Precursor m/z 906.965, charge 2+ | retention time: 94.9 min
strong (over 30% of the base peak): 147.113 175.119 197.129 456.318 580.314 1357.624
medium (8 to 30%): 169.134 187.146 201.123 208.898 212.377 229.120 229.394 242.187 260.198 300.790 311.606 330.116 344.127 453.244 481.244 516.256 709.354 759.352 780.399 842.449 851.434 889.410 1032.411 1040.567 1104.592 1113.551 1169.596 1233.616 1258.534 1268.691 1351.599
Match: ITEHVEAAM(ox)EMVPVLK, 65% / ITEHVEAAMEM(ox)VPVLK, 35%
The peaks do not settle the modification site.
Matched peaks (top candidate): 147.113 [y1]; 260.198 [y2]; 456.318 [y4]; 1104.592 [y10]; 1233.616 [y11]; 481.244 [b4]; 580.314 [b5]; 709.354 [b6]; 780.399 [b7]; 851.434 [b8]; 1258.534 [b11]; 1357.624 [b12]; 242.187 [y2-H2O]; 1268.691 [y12-CH4SO]; 197.129 [b2-H2O]; 187.146 [a2]; 453.244 [a4]; 201.123 [internal VE-CO]; 229.120 [internal VE]

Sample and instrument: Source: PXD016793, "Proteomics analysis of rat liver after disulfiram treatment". Sample species: Rattus norvegicus. Sample conditions: strain: Sprague-Dawley; material: liver; treatment: none (standard diet alone); dose: 0 mg/kg body weight; medium: standard diet; time: 12 weeks. Protease used: trypsin. Fragmentation was carried out by HCD, with Q Exactive as the instrument.